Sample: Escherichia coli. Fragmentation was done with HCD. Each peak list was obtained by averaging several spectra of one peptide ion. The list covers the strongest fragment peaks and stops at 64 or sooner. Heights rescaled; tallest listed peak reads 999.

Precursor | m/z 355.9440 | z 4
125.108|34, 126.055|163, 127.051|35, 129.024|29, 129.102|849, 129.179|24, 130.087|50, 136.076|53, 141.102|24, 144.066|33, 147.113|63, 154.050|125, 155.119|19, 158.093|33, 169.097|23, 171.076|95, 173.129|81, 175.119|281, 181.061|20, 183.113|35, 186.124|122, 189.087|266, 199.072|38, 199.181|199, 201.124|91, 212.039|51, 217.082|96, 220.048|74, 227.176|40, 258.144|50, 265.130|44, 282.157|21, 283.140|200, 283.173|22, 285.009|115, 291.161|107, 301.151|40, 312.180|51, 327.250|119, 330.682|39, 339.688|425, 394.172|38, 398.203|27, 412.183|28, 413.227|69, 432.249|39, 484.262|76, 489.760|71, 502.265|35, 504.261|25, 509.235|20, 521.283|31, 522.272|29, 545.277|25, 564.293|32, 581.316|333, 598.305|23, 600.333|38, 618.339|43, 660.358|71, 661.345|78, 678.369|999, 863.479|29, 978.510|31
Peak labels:
175.12 y1+ +R
312.18 y2+ +H
413.23 y3+ +T
484.26 y4+ +A
581.32 y5+ +P
291.16 y5++
678.37 y6+ +P
339.69 y6++
863.48 y8+ +GK
432.25 y8++
978.51 y9+ +N[+0.9840]
489.76 y9++
227.18 b2+ +IL
158.09 y1-NH3+
564.29 y5-NH3+
282.16 y5-H2O++
660.36 y6-H2O+
661.35 y6-NH3+
330.68 y6-H2O++
545.28 y10-H2O++
199.18 a2+
141.10 internal PA-CO
169.10 internal PA
173.13 internal LS-CO
183.11 internal LS-H2O
186.12 internal GK
189.09 internal SE-CO
199.07 internal SE-H2O
201.12 internal LS
217.08 internal SE
283.17 internal GKP
301.15 internal N[+0.9840]GK
398.20 internal N[+0.9840]GKP
504.26 internal PPATH
Candidate peptides:
1) ILSEN[+0.9840]GKPPATHR, very strong, 99%
PTMs: deamidation on N5 | Calculated mass: 1419.7470 Da | Explained intensity: 61% | Bonds covered: 9 of 12 | Residues the ladder does not order: S3-E4, G6-K7